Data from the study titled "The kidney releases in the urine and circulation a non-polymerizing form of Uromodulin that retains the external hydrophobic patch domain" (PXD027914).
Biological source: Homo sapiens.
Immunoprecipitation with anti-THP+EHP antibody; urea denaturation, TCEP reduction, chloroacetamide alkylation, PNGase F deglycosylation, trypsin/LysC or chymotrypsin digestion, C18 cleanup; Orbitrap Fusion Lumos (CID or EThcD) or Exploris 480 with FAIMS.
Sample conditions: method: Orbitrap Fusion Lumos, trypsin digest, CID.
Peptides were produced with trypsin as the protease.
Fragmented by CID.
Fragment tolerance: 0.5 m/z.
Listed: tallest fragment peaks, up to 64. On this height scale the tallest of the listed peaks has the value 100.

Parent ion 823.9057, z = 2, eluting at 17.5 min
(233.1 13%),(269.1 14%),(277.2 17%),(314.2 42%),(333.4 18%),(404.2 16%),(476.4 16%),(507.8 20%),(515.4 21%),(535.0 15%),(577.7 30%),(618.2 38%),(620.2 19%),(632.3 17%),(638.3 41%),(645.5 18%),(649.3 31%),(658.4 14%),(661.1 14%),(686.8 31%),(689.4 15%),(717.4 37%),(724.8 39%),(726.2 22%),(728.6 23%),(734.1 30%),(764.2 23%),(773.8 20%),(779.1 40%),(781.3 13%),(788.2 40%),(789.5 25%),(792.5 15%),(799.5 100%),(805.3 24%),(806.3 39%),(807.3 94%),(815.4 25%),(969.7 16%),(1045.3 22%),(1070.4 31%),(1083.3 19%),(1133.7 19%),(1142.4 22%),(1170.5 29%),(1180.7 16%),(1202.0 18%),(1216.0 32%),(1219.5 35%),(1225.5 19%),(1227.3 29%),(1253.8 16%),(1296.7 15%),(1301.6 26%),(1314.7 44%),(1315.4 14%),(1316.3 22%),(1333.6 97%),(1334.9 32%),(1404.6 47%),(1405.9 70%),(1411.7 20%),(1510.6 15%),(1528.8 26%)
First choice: NKANSYTTEYAASVK (99%)
Modified residues: none | Molecular formula: C71H111N19O26 | Share of listed intensity explained: 24% | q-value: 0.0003 | Precursor neutral mass: 1645.797 Da | Residues whose order the peaks leave open: N1-K2, T7-E9, Y10-A11, S13-K15
Ions assigned:
(233.1 13%) [unassigned],(269.1 14%) [unassigned],(277.2 17%) [unassigned],(314.2 42%) [b3],(333.4 18%) [y3],(404.2 16%) [y4],(476.4 16%) [y9-H2O^2],(507.8 20%) [unassigned],(515.4 21%) [b5],(535.0 15%) [unassigned],(577.7 30%) [unassigned],(618.2 38%) [unassigned],(620.2 19%) [unassigned],(632.3 17%) [unassigned],(638.3 41%) [y6],(645.5 18%) [unassigned],(649.3 31%) [unassigned],(658.4 14%) [unassigned],(661.1 14%) [b6-NH3],(686.8 31%) [unassigned],(689.4 15%) [unassigned],(717.4 37%) [unassigned],(724.8 39%) [unassigned],(726.2 22%) [unassigned],(728.6 23%) [unassigned],(734.1 30%) [unassigned],(764.2 23%) [unassigned],(773.8 20%) [unassigned],(779.1 40%) [unassigned],(781.3 13%) [unassigned],(788.2 40%) [unassigned],(789.5 25%) [unassigned],(792.5 15%) [unassigned],(799.5 100%) [unassigned],(805.3 24%) [unassigned],(806.3 39%) [unassigned],(807.3 94%) [unassigned],(815.4 25%) [unassigned],(969.7 16%) [y9],(1045.3 22%) [unassigned],(1070.4 31%) [unassigned],(1083.3 19%) [unassigned],(1133.7 19%) [unassigned],(1142.4 22%) [unassigned],(1170.5 29%) [unassigned],(1180.7 16%) [unassigned],(1202.0 18%) [unassigned],(1216.0 32%) [unassigned],(1219.5 35%) [y11],(1225.5 19%) [b11-H2O],(1227.3 29%) [unassigned],(1253.8 16%) [unassigned],(1296.7 15%) [b12-H2O],(1301.6 26%) [unassigned],(1314.7 44%) [b12],(1315.4 14%) [unassigned],(1316.3 22%) [unassigned],(1333.6 97%) [y12],(1334.9 32%) [unassigned],(1404.6 47%) [y13],(1405.9 70%) [unassigned],(1411.7 20%) [unassigned],(1510.6 15%) [unassigned],(1528.8 26%) [unassigned]